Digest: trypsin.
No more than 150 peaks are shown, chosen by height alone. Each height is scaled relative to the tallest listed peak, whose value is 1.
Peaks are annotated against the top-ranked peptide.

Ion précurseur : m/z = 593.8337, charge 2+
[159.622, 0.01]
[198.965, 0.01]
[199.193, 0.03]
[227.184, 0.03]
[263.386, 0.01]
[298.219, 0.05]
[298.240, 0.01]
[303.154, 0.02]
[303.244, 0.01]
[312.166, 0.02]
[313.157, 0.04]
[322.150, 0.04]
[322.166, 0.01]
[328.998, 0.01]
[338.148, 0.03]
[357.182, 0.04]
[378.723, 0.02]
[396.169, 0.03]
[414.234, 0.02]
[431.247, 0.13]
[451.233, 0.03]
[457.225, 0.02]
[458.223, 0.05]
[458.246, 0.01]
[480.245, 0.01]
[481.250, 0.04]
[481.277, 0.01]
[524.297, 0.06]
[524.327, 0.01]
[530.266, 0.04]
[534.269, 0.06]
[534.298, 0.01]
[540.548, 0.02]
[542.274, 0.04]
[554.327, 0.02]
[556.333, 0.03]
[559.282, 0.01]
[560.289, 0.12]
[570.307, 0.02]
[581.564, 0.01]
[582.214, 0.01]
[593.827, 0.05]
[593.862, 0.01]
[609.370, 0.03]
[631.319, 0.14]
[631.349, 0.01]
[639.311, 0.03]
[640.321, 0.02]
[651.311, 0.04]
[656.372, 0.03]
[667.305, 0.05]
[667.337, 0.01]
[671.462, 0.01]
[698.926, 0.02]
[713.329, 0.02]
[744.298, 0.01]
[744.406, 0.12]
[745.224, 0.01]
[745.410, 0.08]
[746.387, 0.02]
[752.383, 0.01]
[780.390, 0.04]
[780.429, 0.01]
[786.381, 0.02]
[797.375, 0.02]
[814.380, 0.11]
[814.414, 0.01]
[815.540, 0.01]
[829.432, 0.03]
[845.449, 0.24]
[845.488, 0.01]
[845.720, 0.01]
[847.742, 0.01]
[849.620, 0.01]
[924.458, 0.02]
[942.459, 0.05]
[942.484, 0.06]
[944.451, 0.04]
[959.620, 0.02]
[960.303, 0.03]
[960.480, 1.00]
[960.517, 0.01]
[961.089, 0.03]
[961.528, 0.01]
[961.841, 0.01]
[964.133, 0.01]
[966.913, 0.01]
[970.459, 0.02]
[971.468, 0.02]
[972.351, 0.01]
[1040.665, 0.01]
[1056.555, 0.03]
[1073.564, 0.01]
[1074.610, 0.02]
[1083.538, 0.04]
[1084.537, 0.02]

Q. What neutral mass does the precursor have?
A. Neutral mass = 2 × (m/z − 1.00728) = 1185.653 Da.

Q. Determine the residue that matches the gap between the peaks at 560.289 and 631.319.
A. Spacing 71.030 -> alanine (A), residue mass 71.037.

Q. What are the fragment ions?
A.
  431.247 y3+
  560.289 y4+
  631.319 y5+
  744.406 y6+
  845.449 y7+
  960.480 y8+
  1073.564 y9+
  556.333 b5+
  542.274 y4-H2O+
  942.459 y8-H2O+
  1056.555 y9-NH3+
  609.370 b6-H2O+
  593.827 p++
  338.148 internal-AEH
  451.233 internal-LAEH
  745.410 y6+ iso1

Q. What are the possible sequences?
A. LIDTLAEHFK [0.99]

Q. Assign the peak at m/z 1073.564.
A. That's y9+ at m/z 1073.564, in other words the last 9 residues (IDTLAEHFK), charge 1+.

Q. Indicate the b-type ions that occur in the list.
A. b5.

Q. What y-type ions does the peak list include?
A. y3, y4, y5, y6, y7, y8 and y9.